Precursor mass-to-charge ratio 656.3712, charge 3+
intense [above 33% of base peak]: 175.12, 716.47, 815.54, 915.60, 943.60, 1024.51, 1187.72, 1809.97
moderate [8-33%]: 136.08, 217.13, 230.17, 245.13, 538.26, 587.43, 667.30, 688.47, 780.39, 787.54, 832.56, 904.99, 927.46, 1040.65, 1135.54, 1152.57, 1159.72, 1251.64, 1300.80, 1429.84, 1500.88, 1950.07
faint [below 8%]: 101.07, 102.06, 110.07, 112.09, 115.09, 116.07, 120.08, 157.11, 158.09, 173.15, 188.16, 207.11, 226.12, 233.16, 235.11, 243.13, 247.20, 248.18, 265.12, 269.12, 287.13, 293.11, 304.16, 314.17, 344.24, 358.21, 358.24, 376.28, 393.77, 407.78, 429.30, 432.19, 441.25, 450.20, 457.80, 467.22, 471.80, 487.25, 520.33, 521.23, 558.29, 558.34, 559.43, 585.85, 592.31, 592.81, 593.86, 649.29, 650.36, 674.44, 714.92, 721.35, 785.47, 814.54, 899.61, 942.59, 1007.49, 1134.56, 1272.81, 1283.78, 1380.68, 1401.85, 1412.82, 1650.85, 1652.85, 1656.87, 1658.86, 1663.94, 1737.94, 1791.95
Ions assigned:
175.12: y1
304.16: y2
467.22: y3
538.26: y4
667.30: y5
780.39: y6
927.46: y7
1024.51: y8
1152.57: y9
1251.64: y10
1380.68: y11
587.43: b1
716.47: b2
815.54: b3
943.60: b4
1040.65: b5
1187.72: b6
1300.80: b7
1429.84: b8
1500.88: b9
1663.94: b10
157.11: y1-H2O
158.09: y1-NH3
287.13: y2-NH3
450.20: y3-NH3
521.23: y4-NH3
649.29: y5-H2O
1007.49: y8-NH3
1134.56: y9-H2O
1135.54: y9-NH3
585.85: b6-NH3^2
1283.78: b7-NH3
1412.82: b8-NH3
559.43: a1
688.47: a2
787.54: a3
915.60: a4
1159.72: a6
1272.81: a7
1401.85: a8
207.11: int AY-CO
217.13: int PF-CO
226.12: int QP
235.11: int AY
243.13: int IE
245.13: int PF
265.12: int YE-CO
293.11: int YE
314.17: int IEA
358.21: int PFI
487.25: int PFIE
558.29: int PFIEA
721.35: int PFIEAY
101.07: Imm-Q
102.06: Imm-E
112.09: Imm-R-NH3
120.08: Imm-F
136.08: Imm-Y
230.17: whole tag
Proposed sequence: (tmt)-K(tmt)EVQPFIEAYER
Estimated probability: 0.99
Mods: a TMT 6/10/11-plex tag on the N-terminus and a TMT 6/10/11-plex tag on K1 | Formula: C85[13C]8H145N19[15N]2O25 | Theoretical neutral mass: 1966.0930 Da | Precursor neutral mass: 1966.092 Da

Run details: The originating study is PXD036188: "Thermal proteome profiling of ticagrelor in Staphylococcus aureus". Sample species: Staphylococcus aureus. The sample: tmt mix: ticagrelor doses and temperatures (2D thermal proteome profiling). For digestion, trypsin was used. Source instrument: Q Exactive.